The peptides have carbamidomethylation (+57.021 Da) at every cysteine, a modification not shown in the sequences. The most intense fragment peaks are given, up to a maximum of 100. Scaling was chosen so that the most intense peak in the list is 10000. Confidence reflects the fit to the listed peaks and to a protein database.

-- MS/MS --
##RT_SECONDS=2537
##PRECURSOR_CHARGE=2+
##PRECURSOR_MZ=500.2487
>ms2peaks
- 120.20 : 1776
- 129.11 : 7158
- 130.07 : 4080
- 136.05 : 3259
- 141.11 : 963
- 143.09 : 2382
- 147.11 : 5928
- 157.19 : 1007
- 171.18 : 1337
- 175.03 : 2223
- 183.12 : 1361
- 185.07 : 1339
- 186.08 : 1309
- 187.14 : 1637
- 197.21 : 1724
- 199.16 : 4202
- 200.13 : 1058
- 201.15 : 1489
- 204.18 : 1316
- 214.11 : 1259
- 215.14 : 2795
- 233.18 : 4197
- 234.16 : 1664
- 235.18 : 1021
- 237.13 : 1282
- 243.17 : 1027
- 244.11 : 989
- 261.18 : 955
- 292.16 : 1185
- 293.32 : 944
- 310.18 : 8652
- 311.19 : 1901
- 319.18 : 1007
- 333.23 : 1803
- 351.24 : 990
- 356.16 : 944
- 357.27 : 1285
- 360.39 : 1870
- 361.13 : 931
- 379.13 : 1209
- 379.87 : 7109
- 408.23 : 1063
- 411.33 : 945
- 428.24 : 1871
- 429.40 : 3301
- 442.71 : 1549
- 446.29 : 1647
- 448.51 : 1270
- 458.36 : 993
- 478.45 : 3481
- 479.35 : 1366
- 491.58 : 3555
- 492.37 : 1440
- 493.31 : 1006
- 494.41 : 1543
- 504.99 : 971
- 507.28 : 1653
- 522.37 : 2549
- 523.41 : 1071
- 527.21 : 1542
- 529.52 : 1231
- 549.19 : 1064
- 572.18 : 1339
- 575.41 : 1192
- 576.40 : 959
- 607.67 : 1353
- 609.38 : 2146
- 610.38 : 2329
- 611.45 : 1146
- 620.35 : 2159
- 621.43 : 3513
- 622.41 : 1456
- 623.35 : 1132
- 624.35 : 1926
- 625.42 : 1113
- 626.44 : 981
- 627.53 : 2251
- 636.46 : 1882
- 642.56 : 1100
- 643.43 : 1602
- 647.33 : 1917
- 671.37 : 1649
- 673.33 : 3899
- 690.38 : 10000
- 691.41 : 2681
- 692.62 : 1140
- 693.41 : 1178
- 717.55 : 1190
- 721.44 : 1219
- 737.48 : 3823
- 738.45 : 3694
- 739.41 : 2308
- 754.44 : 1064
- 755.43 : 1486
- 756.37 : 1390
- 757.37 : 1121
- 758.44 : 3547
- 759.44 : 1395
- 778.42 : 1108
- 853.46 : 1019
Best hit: [+43.0058]-RLDFDYK (prob. 85%)
Modifications: carbamylation on the N-terminus | Precursor error: +0.7 ppm | Intensity explained: 25% | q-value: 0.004 | Neutral mass: 998.483 Da
Peak annotations: 690.38 [b5], 310.18 [y2], 129.11 [y1-H2O], 147.11 [y1], 491.58 [parent-H2O^2], 136.05 [imm(Y)], 691.41 [b5 13C], 428.24 [b3], 120.20 [imm(F)], 572.18 [y4], 575.41 [b4], 292.16 [y2-H2O], 853.46 [b6]

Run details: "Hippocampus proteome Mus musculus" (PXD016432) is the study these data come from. The sample was taken from Mus musculus. Protein cleavage by trypsin. How were the spectra acquired? On Orbitrap Fusion ETD, using HCD. Fragment masses are of low resolution, good to about 0.5 m/z.